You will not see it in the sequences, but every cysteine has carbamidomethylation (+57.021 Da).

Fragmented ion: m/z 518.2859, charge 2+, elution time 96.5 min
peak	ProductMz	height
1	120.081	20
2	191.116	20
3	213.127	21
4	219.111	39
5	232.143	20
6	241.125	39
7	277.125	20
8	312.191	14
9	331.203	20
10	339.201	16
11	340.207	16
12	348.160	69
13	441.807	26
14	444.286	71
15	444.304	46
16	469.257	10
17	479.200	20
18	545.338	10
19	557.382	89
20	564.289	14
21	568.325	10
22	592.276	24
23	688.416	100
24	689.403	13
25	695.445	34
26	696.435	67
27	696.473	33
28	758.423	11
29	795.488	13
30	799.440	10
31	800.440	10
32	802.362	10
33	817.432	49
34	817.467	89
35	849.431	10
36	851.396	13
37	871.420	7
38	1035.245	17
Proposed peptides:
1) AFEMIIVGR (99%)
Theoretical neutral mass: 1034.5583 Da | Share of listed intensity explained: 55% | Bonds covered: 6 of 8 | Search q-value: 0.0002 | Protein: Solute carrier family 2 facilitated glucose transporter member 3 (D915_004351, A0A4E0S1L1) | Residues: 112-120 | Observed mass: 1034.557 Da | Residues the ladder does not order: A1-F2, G8-R9
Ions assigned:
- 120.081: Imm-F
- 191.116: a2
- 219.111: b2
- 232.143: y2
- 331.203: y3
- 348.160: b3
- 444.286: y4
- 479.200: b4
- 557.382: y5
- 564.289: a5
- 592.276: b5
- 688.416: y6
- 799.440: y7-18
- 800.440: y7-17
- 817.467: y7

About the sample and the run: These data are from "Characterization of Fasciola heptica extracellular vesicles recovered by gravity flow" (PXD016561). The sample was prepared from Fasciola hepatica. The study characterises the protein cargo of extracellular vesicles released in vitro by adult Fasciola hepatica and isolated by a gravity flow dialysis method, comparing it with vesicles from differential centrifugation, and tests their immunomodulatory effects on murine dendritic cells. The deposited data are a shotgun proteomics identification of the gravity-flow vesicles. Conditions of this sample: material: extracellular vesicles from excretory-secretory products; time: adult stage, 5 h culture; extract: gravity flow dialysis isolation. Protease used: trypsin.